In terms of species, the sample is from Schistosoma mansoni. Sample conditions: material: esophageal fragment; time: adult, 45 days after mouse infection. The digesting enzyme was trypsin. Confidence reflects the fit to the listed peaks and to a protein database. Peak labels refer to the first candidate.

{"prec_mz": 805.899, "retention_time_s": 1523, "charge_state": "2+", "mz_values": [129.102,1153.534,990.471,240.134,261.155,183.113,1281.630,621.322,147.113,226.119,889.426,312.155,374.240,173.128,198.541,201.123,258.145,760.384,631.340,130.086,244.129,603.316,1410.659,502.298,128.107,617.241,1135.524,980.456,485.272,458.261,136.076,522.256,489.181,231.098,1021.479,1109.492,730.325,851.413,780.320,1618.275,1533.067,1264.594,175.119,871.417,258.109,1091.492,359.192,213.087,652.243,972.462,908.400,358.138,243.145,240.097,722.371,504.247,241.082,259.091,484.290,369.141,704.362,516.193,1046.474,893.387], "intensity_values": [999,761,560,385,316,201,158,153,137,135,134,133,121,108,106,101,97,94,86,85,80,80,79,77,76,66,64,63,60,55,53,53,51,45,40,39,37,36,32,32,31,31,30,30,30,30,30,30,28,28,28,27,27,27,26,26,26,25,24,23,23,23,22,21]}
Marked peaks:
147.113  y1+
261.155  y2+
374.240  y3+
502.298  y4+
631.340  y5+
760.384  y6+
889.426  y7+
990.471  y8+
1153.534  y9+
1281.630  y10+
201.123  b2+
458.261  b4+
621.322  b5+
722.371  b6+
851.413  b7+
980.456  b8+
1109.492  b9+
129.102  y1-H2O+
130.086  y1-NH3+
243.145  y2-H2O+
244.129  y2-NH3+
484.290  y4-H2O+
485.272  y4-NH3+
871.417  y7-H2O+
972.462  y8-H2O+
1135.524  y9-H2O+
1264.594  y10-NH3+
183.113  b2-H2O+
312.155  b3-H2O+
603.316  b5-H2O+
704.362  b6-H2O+
1091.492  b9-H2O+
173.128  a2+
213.087  int TE-H2O
231.098  int TE
240.097  int EQ-H2O
240.134  int EK-H2O
241.082  int EE-H2O
258.109  int EQ
258.145  int EK
259.091  int EE
359.192  int TEK
489.181  int TEEE
516.193  int EEEQ
522.256  int TEKY
136.076  Imm-Y
Peptide call: VTEKYTEEEQLNK (prob. 0.99)
Calculated mass: 1609.7835 Da | Intensity explained: 87% | Bond coverage: 11 of 12 | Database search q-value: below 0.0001 | Protein match: Putative heat shock protein (A0A3Q0KHG3) | Residues the ladder does not order: V1-T2